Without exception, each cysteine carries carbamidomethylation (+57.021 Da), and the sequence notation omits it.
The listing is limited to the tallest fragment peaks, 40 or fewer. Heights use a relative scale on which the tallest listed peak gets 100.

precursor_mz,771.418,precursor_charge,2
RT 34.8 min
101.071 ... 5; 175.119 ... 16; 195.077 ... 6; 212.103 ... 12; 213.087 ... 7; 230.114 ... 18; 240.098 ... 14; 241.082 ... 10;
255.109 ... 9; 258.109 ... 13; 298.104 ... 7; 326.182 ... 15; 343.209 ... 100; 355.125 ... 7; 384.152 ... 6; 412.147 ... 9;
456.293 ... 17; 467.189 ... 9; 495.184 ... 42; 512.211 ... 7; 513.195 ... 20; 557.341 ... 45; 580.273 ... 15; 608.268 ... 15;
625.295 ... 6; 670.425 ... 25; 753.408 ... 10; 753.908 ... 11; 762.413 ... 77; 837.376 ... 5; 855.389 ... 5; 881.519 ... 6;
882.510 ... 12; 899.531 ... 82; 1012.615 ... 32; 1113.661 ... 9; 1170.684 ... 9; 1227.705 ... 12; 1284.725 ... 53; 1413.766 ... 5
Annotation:
175.119 → y1+
343.209 → y3+
456.293 → y4+
557.341 → y5+
670.425 → y6+
899.531 → y8+
1012.615 → y9+
1113.661 → y10+
1170.684 → y11+
1227.705 → y12+
1284.725 → y13+
1413.766 → y14+
258.109 → b2+
326.182 → y3-NH3+
881.519 → y8-H2O+
882.510 → y8-NH3+
240.098 → b2-H2O+
241.082 → b2-NH3+
298.104 → b3-NH3+
355.125 → b4-NH3+
412.147 → b5-NH3+
512.211 → b6-H2O+
513.195 → b6-NH3+
625.295 → b7-H2O+
855.389 → b9-NH3+
101.071 → a1+
230.114 → a2+
762.413 → p-H2O++
Best match: QEGGGTIQTITIPAR
Match probability: 0.50
Also possible: QEGGGTLQTITIPAR [0.50]
Leucine and isoleucine cannot be told apart here.
Neutral mass: 1540.821 Da

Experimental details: The origin of the sample is Prevotella intermedia ATCC 25611 = DSM 20706. Experimental condition: strain: ATCC 25611. Peptides were generated by digestion with trypsin. Instrument: Orbitrap Fusion Lumos.